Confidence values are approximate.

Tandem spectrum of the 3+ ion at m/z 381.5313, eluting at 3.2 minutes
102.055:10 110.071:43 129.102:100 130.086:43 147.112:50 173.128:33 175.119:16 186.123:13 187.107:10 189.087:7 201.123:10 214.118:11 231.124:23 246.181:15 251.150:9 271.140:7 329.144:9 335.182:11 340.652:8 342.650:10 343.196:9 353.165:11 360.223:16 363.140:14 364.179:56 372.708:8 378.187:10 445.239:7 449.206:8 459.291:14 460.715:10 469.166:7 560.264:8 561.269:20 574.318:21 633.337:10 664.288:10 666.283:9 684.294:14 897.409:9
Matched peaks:
147.112: y1
246.181: y2
360.223: y3
459.291: y4
574.318: y5
684.294: b6
342.650: b6++
897.409: b8
449.206: b8++
129.102: y1-H2O
130.086: y1-NH3
343.196: y3-NH3
335.182: b3-H2O
666.283: b6-H2O
329.144: int(DVN)
469.166: int(HSED)
102.055: imm. E
110.071: imm. H
Top hit: SKHSEDVNVK (high)
Elemental formula: C47H79N15O18
Theoretical neutral mass: 1141.5728 Da
Mass error: -0.6 ppm
Cleavages seen: 5 of 9
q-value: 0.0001
From protein: Monocarboxylate transporter 2 (SLC16A7, O60669)
Position in protein: 454-463
Taxon: Homo sapiens
Neutral mass: 1141.572 Da

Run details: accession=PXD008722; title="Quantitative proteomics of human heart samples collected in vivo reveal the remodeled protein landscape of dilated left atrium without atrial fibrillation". Species of origin: Homo sapiens. The proteins were cleaved with trypsin. The mass spectrometer used was Q Exactive, with HCD as the fragmentation method.